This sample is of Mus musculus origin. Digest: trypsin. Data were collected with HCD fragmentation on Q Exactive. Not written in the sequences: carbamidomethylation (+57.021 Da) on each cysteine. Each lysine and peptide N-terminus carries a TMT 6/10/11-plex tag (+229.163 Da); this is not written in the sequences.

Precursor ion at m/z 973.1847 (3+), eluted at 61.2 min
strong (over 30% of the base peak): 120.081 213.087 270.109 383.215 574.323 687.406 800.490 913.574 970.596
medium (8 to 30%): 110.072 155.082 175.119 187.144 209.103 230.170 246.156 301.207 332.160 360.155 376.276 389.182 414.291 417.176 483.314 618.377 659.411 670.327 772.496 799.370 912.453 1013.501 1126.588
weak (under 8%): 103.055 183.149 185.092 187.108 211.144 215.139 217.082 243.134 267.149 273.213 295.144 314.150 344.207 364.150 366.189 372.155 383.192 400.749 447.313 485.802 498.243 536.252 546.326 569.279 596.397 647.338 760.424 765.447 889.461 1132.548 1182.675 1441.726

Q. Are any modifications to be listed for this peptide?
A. No, none.

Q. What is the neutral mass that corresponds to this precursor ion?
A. 2916.532 Da, from (m/z − 1.00728) × 3.

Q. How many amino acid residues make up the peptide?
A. A total of 24 residues.

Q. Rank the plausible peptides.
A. {"ALCLLLGPDFFTDVITIETADHAR": "secure"}

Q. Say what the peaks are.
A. 110.072 imm(H); 120.081 imm(F); 155.082 int. GP; 175.119 y1; 185.092 int. PD-CO; 187.144 int. IT-CO; 209.103 int. HA; 213.087 int. PD; 215.139 int. IT; 217.082 int. TD; 230.170 intact tag; 243.134 int. IE; 246.156 y2; 267.149 int. FF-CO; 270.109 int. GPD; 273.213 a1; 295.144 int. FF; 301.207 b1; 360.155 int. PDF; 364.150 int. FTD; 366.189 y3-NH3; 383.192 int. LGPD; 383.215 y3; 414.291 b2; 417.176 int. GPDF; 498.243 y4; 546.326 a3; 569.279 y5; 574.323 b3; 659.411 a4; 670.327 y6; 687.406 b4; 772.496 a5; 799.370 y7; 800.490 b5; 912.453 y8; 913.574 b6; 970.596 b7; 1013.501 y9; 1126.588 y10; 1182.675 b9; 1441.726 y13